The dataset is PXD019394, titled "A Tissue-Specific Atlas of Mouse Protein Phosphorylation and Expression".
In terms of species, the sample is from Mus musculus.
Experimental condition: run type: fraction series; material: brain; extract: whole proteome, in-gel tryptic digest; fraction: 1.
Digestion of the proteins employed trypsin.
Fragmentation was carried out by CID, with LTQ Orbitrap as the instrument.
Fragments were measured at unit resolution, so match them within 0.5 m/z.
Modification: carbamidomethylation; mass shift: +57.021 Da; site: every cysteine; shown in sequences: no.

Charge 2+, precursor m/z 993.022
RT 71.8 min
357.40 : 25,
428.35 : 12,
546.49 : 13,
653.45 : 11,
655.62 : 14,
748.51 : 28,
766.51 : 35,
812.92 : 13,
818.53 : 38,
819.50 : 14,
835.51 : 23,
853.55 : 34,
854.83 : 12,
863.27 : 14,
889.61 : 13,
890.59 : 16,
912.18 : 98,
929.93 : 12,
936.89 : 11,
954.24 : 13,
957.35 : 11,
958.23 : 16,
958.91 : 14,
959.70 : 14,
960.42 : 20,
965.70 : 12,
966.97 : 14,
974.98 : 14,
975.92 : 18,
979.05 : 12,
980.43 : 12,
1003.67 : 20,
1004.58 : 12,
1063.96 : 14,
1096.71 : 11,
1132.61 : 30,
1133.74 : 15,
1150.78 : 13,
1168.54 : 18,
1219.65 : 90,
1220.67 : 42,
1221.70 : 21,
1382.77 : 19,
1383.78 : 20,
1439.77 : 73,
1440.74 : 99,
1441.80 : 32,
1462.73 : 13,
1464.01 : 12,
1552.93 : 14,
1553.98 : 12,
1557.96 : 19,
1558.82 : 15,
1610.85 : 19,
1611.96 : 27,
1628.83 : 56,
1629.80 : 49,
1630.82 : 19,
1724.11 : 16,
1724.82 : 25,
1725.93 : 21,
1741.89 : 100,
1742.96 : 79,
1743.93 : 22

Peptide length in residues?
Peptide length = 18 residues.

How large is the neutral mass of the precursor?
(m/z − 1.00728) × 2 = 1984.029 Da.

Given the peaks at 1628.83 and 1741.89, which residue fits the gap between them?
It works out to 113.06, which fits leucine or isoleucine (L/I) (residue mass 113.08).

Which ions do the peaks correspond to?
357.40 (y3), 428.35 (y4), 818.53 (y7), 889.61 (y8), 1003.67 (y9), 1132.61 (y10), 1219.65 (y11), 1382.77 (y12), 1439.77 (y13), 1552.93 (y14), 863.27 (y16²⁺), 546.49 (b5), 766.51 (b7), 853.55 (b8), 1096.71 (b10), 1628.83 (b15), 1741.89 (b16), 748.51 (b7-H2O), 835.51 (b8-H2O), 1610.85 (b15-H2O), 1724.82 (y16 or b16-NH3), 819.50 (y7+i), 1004.58 (y9+i), 1133.74 (y10+i), 1220.67 (y11+i), 1383.78 (y12+i), 1553.98 (y14+i), 1629.80 (b15+i), 1742.96 (b16+i)

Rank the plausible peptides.
LFTAIGYSENAYNLALPK
Probability: 99%
Next best: none close

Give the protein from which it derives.
Intermembrane lipid transfer protein VPS13C (Vps13c, Q8BX70), residues 507 to 524.

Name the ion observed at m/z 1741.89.
Assignment for m/z 1741.89: b16, i.e. the first 16 residues (LFTAIGYSENAYNLAL), charge 1+.

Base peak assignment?
mz=1741.89; ion=b16; description=the first 16 residues (LFTAIGYSENAYNLAL), charge 1+

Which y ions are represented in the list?
y3, y4, y7, y8, y9, y10, y11, y12, y13, y14 and y16.